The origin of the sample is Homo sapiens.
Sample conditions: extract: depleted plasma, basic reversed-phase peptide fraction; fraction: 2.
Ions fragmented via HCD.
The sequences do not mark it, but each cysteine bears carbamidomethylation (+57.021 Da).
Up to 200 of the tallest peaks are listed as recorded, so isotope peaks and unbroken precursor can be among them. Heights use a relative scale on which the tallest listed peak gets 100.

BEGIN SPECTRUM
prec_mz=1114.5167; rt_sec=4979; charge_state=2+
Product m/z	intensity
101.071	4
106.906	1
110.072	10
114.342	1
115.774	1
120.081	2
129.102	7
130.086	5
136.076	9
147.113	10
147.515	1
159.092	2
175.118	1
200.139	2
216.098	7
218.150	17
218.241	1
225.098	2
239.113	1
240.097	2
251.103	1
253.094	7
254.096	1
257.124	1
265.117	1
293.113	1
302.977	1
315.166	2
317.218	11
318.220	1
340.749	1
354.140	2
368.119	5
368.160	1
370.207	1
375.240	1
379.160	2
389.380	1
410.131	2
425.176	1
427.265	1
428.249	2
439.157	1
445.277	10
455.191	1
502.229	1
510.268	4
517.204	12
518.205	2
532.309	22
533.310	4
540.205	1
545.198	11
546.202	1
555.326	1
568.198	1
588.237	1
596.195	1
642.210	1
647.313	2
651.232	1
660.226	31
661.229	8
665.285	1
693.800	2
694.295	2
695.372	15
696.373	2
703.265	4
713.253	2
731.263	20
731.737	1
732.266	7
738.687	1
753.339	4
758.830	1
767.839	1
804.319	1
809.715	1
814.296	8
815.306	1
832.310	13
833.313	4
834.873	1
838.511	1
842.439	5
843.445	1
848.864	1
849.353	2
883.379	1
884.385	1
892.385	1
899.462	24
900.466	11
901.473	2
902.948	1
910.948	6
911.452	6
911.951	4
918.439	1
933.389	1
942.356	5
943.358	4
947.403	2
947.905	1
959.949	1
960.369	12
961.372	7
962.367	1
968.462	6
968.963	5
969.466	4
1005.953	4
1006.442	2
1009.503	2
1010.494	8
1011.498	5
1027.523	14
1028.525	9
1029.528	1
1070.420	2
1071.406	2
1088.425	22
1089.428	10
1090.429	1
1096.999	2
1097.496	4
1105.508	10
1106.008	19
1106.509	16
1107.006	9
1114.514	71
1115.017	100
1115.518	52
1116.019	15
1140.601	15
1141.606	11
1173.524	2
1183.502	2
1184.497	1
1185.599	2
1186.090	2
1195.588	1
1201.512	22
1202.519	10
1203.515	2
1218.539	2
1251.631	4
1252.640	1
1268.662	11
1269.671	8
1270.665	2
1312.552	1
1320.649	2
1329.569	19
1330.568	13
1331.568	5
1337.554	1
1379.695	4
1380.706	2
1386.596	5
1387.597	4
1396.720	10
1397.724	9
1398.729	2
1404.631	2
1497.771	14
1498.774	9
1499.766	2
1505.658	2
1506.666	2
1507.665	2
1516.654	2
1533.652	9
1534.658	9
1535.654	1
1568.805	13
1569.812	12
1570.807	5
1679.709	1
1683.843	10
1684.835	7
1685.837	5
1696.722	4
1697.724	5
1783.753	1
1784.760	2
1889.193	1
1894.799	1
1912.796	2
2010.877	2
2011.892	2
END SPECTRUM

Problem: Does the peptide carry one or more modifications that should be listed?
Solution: Modifications to report: none.

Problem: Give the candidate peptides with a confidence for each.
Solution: YEDHDATQQLQGFYSQVAK
Assignment confidence: near certain

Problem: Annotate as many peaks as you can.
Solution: y1 (147.113); y2 (218.150); y3 (317.218); y4 (445.277); y5 (532.309); y6 (695.372); y7 (842.439); y8 (899.462); y9 (1027.523); y10 (1140.601); y11 (1268.662); y12 (1396.720); y13 (1497.771); y14 (1568.805); y15 (1683.843); y16^2+ (910.948); y17^2+ (968.462); b2 (293.113); b4 (545.198); b5 (660.226); b6 (731.263); b7 (832.310); b8 (960.369); b9 (1088.425); b10 (1201.512); b11 (1329.569); b11^2+ (665.285); b12 (1386.596); b12^2+ (693.800); b13 (1533.652); b14 (1696.722); b14^2+ (848.864); b15 (1783.753); b15^2+ (892.385); b17 (2010.877); b17^2+ (1005.953); y1-H2O (129.102); y1-NH3 (130.086); y2-H2O (200.139); y4-H2O (427.265); y4-NH3 (428.249); y9-H2O (1009.503); y9-NH3 (1010.494); y11-NH3 (1251.631); y12-NH3 (1379.695); y17-NH3^2+ (959.949); b5-H2O (642.210); b6-H2O (713.253); b7-H2O (814.296); b8-H2O (942.356); b9-H2O (1070.420); b9-NH3 (1071.406); b10-H2O (1183.502); b11-NH3 (1312.552); b14-NH3 (1679.709); b15-H2O^2+ (883.379); b16-NH3 (1894.799); b16-H2O^2+ (947.403); a2 (265.117); a4 (517.204); a6 (703.265); a7 (804.319); a13 (1505.658); precursor-H2O^2+ (1105.508); precursor-NH3^2+ (1106.008); precursor^2+ (1114.514); internal SQ (216.098); internal DH-CO (225.098); internal YS (251.103); internal DH (253.094); internal QQ (257.124); internal SQV (315.166); internal DHD (368.119); internal GFY (368.160); internal QQL (370.207); internal YSQ (379.160); internal HDAT (425.176); internal DHDA (439.157); internal GFYS (455.191); imm. Q (101.071); imm. H (110.072); imm. F (120.081); imm. Y (136.076); internal DH M+1 (254.096); y3 M+1 (318.220); a4 M+1 (518.205); y5 M+1 (533.310); b4 M+1 (546.202); b5 M+1 (661.229); y6 M+1 (696.373); b6 M+1 (732.266); b7-H2O M+1 (815.306); b7 M+1 (833.313); y7 M+1 (843.445); y8 M+1 (900.466); y8 M+2 (901.473); y16^2+ M+1 (911.452); y16^2+ M+2 (911.951); b8-H2O M+1 (943.358); b16-H2O^2+ M+1 (947.905); b8 M+1 (961.372); b8 M+2 (962.367); y17^2+ M+1 (968.963); y17^2+ M+2 (969.466); y9-NH3 M+1 (1011.498); y9 M+1 (1028.525); y9 M+2 (1029.528); b9 M+1 (1089.428); b9 M+2 (1090.429); precursor-NH3^2+ M+1 (1106.509); precursor-NH3^2+ M+2 (1107.006); precursor^2+ M+1 (1115.017); precursor^2+ M+2 (1115.518); precursor^2+ M+3 (1116.019); y10 M+1 (1141.606); b10-H2O M+1 (1184.497); b10 M+1 (1202.519); b10 M+2 (1203.515); y11-NH3 M+1 (1252.640); y11 M+1 (1269.671); y11 M+2 (1270.665); b11 M+1 (1330.568); b11 M+2 (1331.568); y12-NH3 M+1 (1380.706); b12 M+1 (1387.597); y12 M+1 (1397.724); y12 M+2 (1398.729); y13 M+1 (1498.774); y13 M+2 (1499.766); a13 M+1 (1506.666); a13 M+2 (1507.665); b13 M+1 (1534.658); b13 M+2 (1535.654); y14 M+1 (1569.812); y14 M+2 (1570.807); y15 M+1 (1684.835); y15 M+2 (1685.837); b14 M+1 (1697.724); b15 M+1 (1784.760); b17 M+1 (2011.892)